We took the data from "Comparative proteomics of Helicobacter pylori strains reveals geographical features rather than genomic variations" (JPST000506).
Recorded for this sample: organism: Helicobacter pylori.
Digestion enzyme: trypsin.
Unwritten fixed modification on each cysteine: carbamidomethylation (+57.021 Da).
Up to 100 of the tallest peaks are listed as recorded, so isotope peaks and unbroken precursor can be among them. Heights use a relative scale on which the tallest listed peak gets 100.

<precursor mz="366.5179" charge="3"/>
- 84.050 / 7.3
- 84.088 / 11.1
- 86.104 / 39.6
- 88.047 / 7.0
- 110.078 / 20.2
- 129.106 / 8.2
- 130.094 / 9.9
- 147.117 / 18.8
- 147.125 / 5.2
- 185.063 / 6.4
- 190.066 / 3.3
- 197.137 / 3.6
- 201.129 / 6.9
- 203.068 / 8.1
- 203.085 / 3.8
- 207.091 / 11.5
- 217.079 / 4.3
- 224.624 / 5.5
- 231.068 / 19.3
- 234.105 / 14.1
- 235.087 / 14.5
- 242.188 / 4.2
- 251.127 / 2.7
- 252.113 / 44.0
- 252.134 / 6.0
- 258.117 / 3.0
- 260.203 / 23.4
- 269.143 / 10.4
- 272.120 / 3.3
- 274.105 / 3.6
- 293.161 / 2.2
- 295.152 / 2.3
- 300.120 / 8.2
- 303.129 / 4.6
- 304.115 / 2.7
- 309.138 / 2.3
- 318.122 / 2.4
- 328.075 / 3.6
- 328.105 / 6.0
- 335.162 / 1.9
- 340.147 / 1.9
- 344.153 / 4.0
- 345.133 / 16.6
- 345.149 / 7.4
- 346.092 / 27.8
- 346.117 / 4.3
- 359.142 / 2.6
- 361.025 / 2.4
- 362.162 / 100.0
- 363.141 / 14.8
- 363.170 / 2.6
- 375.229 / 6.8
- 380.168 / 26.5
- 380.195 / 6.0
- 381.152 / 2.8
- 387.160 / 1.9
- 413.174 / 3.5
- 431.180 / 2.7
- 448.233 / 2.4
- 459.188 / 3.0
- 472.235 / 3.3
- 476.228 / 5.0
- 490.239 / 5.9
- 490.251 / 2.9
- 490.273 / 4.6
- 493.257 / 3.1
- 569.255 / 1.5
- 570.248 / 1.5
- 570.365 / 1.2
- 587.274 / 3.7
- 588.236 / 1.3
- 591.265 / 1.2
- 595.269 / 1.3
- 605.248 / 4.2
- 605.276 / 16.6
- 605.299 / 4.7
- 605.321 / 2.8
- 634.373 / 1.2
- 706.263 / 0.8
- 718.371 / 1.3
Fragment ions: 147.117: y1 +K | 260.203: y2 +I | 375.229: y3 +D | 490.251: y4 +D | 605.276: y5 +D | 718.371: y6 +L | 252.113: b2 +HN | 380.168: b3 +Q | 493.257: b4 +L | 362.162: b6^2 +DD | 242.188: y2-H2O | 472.235: y4-H2O | 587.274: y5-H2O | 234.105: b2-H2O | 235.087: b2-NH3 | 363.141: b3-NH3 | 476.228: b4-NH3 | 591.265: b5-NH3 | 346.092: int(DDD)
Peptide candidates: {"HNQLDDDIK": 0.99}
Share of listed intensity explained: 49%
Bonds covered: 7 of 8
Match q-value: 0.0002
Neutral mass: 1096.532 Da
Order not shown by the fragments: H1-N2